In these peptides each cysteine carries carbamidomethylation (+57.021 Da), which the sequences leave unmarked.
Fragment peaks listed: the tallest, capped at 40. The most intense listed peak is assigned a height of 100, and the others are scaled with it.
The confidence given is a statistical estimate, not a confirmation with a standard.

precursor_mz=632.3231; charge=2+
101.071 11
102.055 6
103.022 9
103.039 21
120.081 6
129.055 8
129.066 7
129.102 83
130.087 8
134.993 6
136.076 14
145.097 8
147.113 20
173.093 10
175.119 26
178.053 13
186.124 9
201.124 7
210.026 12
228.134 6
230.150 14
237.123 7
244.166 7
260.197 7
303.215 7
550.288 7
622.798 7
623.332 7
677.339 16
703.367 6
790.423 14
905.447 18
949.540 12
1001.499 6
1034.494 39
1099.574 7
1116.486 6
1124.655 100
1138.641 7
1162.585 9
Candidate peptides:
1. TKEDINASVMR	very high
Modified residues: none; Molecular formula: C51H90N16O19S; Error: +2.2 ppm; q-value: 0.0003; Taxon: Saccharomyces cerevisiae
Annotated peaks: 175.12 is y1 +R, 677.34 is y6, 790.42 is y7 +I, 905.45 is y8 +D, 1034.49 is y9 +E, 1162.59 is y10 +K, 230.15 is b2 +TK, 102.06 is imm. E

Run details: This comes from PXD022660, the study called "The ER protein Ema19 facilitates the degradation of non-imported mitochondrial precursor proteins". Species in the dataset: Chlamydomonas reinhardtii and Saccharomyces cerevisiae. Sample conditions: material: cell lysate; medium: full medium with 2% glucose; extract: GFP-Trap co-immunoprecipitation, on-bead tryptic digest. Cleavage enzyme: trypsin. MS/MS acquired on Q Exactive HF. The peak lists were processed by MaxQuant, which moves fragments of known charge to their 1+ m/z.